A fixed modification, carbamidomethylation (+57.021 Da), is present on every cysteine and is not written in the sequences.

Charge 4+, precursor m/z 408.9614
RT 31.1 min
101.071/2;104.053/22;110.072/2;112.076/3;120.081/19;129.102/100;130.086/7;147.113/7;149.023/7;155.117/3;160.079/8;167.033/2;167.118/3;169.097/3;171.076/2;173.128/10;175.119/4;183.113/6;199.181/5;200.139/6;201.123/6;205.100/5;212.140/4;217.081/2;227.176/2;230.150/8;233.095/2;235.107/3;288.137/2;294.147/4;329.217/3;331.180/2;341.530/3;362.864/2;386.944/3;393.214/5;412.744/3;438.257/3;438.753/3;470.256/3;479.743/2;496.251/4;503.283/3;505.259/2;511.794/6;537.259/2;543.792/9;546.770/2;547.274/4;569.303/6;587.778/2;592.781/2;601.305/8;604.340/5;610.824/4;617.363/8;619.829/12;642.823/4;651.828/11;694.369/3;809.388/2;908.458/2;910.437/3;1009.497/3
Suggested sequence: AKMTDFDRFKVM(+15.99)K, very high, 99%
Mass error: +0.1 ppm
Intensity explained: 64%
Source protein: Large ribosomal subunit protein eL14 (RPL14, P50914)
Order not shown by the fragments: A1-K2, R8-K10
Explained peaks:
* 104.053 = imm. M
* 120.081 = imm. F
* 129.102 = y1-H2O
* 130.086 = y1-NH3
* 147.113 = y1
* 183.113 = b2-NH3
* 200.139 = b2
* 230.150 = y2-CH4SO
* 294.147 = y2
* 329.217 = y3-CH4SO
* 331.180 = b3
* 362.864 = y8+++
* 393.214 = y3
* 412.744 = y6++
* 438.257 = y7-CH4SO++
* 470.256 = y7++
* 511.794 = y8-CH4SO++
* 543.792 = y8++
* 569.303 = y9-CH4SO++
* 601.305 = y9++
* 619.829 = y10-CH4SO++
* 642.823 = y10-H2O++
* 651.828 = y10++

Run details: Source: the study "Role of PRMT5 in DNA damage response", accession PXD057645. Source species: Homo sapiens. The digest was prepared with trypsin. Measured on Orbitrap Exploris 240 (HCD).